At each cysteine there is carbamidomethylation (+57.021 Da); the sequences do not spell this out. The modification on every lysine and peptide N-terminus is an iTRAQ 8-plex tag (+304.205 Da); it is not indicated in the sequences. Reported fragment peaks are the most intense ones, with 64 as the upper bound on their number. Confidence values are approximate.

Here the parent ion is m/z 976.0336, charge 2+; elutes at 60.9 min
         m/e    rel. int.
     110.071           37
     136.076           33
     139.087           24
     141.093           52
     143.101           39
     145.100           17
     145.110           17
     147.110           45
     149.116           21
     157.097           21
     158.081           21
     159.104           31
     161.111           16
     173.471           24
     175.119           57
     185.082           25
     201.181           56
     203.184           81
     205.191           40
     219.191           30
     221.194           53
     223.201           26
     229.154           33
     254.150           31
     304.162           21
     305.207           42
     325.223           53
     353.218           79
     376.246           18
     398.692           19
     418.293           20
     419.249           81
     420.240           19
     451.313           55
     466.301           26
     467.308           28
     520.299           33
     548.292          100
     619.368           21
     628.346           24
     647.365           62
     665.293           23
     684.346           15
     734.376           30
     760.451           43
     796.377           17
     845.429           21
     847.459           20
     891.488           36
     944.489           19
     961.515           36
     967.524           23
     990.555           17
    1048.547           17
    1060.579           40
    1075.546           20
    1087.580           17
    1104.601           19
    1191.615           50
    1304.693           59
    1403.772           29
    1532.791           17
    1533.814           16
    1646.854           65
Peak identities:
175.119: y1 +R
734.376: y8
847.459: y9 +I
961.515: y10 +N
1060.579: y11 +V
1191.615: y12 +M
1304.693: y13 +L
1403.772: y14 +V
1532.791: y15 +E
419.249: b1 +N
548.292: b2 +E
647.365: b3 +V
760.451: b4 +L
891.488: b5 +M
990.555: b6 +V
1104.601: b7 +N
944.489: y10-17
1087.580: b7-17
520.299: a2
619.368: a3
967.524: parent-17^2
First choice: NEVLMVNIGSLSTGGR
Est. probability: 99%
Other possibilities: none in contention
Molecular formula: C75[13C]7H143N24[15N]O27S
Theoretical neutral mass: 1950.0511 Da
Explained intensity: 37%
Backbone bonds with an ion: 9 of 15
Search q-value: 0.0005
Precursor neutral mass: 1950.053 Da

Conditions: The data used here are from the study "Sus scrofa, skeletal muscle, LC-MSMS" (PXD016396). Species of origin: Sus scrofa domesticus. Recorded for this sample: run type: fraction series; strain: Duroc x Landrace x Large White crossbred; material: longissimus dorsi skeletal muscle; multiplexed diets: control (1.31% lysine), lysine deficiency (0.83% lysine), lysine rescue, pooled reference; fraction: 10. The enzyme used for digestion was trypsin. Data were collected with HCD fragmentation on Orbitrap Fusion.